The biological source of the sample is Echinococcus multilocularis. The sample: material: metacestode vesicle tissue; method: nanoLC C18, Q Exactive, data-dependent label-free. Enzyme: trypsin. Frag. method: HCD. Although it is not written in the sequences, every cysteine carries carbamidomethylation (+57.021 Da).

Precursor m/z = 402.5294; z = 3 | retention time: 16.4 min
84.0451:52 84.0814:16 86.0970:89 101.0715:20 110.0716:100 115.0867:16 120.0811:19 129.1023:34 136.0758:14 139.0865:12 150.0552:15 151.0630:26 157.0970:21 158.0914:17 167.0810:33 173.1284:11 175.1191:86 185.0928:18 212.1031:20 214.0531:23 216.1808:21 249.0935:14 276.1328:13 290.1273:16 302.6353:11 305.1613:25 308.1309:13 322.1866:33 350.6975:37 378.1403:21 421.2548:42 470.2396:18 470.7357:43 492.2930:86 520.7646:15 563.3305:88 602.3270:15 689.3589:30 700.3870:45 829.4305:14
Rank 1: TM[+15.9949]QEHAAVFR (prob. 0.99)
Modified residues: oxidation on M2
Intensity explained: 61%
Bonds covered: 8 of 9
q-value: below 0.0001
Labelled peaks:
imm E-H2O 84.0451
imm Q 101.0715
imm H 110.0716
imm F 120.0811
y1-NH3 158.0914
y1 175.1191
b2-CH4SO 185.0928
b2 249.0935
y2-NH3 305.1613
y2 322.1866
y6++ 350.6975
y3 421.2548
y8-H2O++ 470.2396
y8-NH3++ 470.7357
y4 492.2930
y5 563.3305
y6 700.3870
y7 829.4305